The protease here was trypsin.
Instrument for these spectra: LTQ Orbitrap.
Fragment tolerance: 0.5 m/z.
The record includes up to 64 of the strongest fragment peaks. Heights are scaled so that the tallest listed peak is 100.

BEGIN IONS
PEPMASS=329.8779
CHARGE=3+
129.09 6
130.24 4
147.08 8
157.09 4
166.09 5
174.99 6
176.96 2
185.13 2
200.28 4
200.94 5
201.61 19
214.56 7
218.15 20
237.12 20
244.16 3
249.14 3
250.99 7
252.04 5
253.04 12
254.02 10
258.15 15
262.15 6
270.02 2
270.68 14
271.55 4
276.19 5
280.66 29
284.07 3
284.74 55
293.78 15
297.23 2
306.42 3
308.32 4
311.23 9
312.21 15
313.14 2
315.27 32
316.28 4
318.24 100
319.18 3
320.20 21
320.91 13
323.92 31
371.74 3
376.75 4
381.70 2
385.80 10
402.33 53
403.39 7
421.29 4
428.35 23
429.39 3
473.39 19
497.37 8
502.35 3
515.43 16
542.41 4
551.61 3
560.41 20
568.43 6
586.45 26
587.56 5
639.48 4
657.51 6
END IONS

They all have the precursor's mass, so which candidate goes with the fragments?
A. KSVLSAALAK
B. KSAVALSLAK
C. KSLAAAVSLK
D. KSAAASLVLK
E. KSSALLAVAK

A
Per candidate, the matched b and y ions number 19 for A, 6 for B, 7 for C, 8 for D and 6 for E.

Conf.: confident
Peak labels:
147.08: y1+
218.15: y2+
237.12: y5++
258.15: b5++
280.66: y6++
284.74: b6-H2O++
293.78: b6++
297.23: b3-H2O+
315.27: b3+
323.92: p-H2O+++
385.80: b8++
402.33: y4+
403.39: y4+ M+1
428.35: b4+
429.39: b4+ M+1
473.39: y5+
497.37: b5-H2O+
515.43: b5+
560.41: y6+
568.43: b6-H2O+
586.45: b6+
587.56: b6+ M+1
639.48: b7-H2O+
657.51: b7+